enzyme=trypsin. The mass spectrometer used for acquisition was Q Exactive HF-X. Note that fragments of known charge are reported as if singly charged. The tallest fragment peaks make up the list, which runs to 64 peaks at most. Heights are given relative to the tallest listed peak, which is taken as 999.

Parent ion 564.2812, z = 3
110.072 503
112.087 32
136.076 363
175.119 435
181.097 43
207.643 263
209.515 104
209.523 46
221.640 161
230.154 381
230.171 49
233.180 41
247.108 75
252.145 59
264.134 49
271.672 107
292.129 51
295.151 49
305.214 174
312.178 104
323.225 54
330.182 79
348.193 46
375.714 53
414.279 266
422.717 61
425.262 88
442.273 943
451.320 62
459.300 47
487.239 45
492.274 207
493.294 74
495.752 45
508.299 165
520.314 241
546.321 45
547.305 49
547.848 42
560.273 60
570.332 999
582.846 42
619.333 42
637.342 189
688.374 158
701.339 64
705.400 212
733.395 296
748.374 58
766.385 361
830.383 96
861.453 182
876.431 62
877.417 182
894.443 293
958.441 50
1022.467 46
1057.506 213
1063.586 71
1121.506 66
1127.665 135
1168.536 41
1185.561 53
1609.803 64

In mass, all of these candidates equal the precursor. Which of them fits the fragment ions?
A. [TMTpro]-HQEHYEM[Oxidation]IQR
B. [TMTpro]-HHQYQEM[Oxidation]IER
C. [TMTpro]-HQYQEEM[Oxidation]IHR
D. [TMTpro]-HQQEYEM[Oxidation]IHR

C
Matched ions (b and y): 5 for A, 3 for B, 14 for C and 10 for D.

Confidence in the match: 0.99
Annotated peaks: 110.072 [H immonium], 112.087 [R-NH3 immonium], 136.076 [Y immonium], 175.119 [y1], 221.640 [b1 2+], 264.134 [internal QY-CO], 292.129 [internal QY], 295.151 [y2-NH3], 305.214 [whole tag], 312.178 [y2], 414.279 [a1], 422.717 [b4-NH3 2+], 425.262 [y3], 442.273 [b1], 487.239 [b5-NH3 2+], 495.752 [b5 2+], 508.299 [y4-CH4SO], 560.273 [b6 2+], 570.332 [b2], 637.342 [y5-CH4SO], 701.339 [y5], 705.400 [a3], 733.395 [b3], 766.385 [y6-CH4SO], 830.383 [y6], 861.453 [b4], 894.443 [y7-CH4SO], 958.441 [y7], 1057.506 [y8-CH4SO], 1121.506 [y8], 1185.561 [y9-CH4SO]